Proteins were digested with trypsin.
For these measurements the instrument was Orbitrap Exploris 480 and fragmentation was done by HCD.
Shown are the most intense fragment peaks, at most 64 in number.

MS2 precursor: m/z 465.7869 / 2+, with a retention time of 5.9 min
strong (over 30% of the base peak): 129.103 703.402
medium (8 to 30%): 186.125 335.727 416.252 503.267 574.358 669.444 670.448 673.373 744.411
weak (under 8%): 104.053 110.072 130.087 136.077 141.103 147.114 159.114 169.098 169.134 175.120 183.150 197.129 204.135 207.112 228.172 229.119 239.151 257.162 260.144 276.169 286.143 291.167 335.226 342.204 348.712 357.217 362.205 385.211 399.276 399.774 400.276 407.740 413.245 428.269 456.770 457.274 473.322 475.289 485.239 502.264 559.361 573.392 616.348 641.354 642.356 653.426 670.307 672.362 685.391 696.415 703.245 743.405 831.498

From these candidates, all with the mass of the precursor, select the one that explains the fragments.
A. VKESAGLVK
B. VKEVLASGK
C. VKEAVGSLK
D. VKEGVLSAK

B fits best. In terms of matched b and y ions, the counts are 8 for A, 11 for B, 7 for C and 7 for D.

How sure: firm, 99%
Fragment assignments:
* 147.114 = y1
* 204.135 = y2
* 291.167 = y3
* 362.205 = y4
* 475.289 = y5
* 574.358 = y6
* 703.402 = y7
* 831.498 = y8
* 416.252 = y8²⁺
* 228.172 = b2
* 357.217 = b3
* 129.103 = y1-H2O
* 130.087 = y1-NH3
* 186.125 = y2-H2O
* 685.391 = y7-H2O
* 407.740 = y8-NH3²⁺
* 457.274 = precursor-NH3²⁺
* 342.204 = int EVL